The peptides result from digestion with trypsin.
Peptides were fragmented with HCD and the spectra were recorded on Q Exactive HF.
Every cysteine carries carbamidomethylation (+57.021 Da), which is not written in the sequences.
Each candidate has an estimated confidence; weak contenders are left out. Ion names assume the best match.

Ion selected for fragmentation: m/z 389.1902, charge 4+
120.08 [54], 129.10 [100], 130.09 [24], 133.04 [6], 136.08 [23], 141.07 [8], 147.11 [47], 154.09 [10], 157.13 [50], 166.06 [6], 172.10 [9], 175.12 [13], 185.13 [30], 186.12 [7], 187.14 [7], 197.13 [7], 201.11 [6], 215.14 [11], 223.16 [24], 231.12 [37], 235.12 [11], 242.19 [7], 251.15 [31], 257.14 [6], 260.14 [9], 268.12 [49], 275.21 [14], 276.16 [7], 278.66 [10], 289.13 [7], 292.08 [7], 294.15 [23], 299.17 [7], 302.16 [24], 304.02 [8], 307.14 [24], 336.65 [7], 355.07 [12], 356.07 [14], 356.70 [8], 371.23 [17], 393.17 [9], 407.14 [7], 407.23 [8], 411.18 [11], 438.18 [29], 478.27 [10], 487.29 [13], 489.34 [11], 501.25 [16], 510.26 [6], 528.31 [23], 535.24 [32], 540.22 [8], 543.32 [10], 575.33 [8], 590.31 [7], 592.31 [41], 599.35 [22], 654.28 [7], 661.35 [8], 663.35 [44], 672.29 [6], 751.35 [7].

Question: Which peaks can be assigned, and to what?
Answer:
y1 +K: 147.11
y2 +C: 307.14
y3 +M: 438.18
y4 +P: 535.24
y4^2: 268.12
y5 +H: 672.29
y5^2: 336.65
b2 +HL: 251.15
b3 +C: 411.18
b4 +E: 540.22
b8^2: 510.26
y1-H2O: 129.10
y1-NH3: 130.09
y2-H2O: 289.13
b3-H2O: 393.17
b8-H2O^2: 501.25
a2: 223.16
immonium C(cam): 133.04

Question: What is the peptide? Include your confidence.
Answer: HLCETLKHPMCK, secure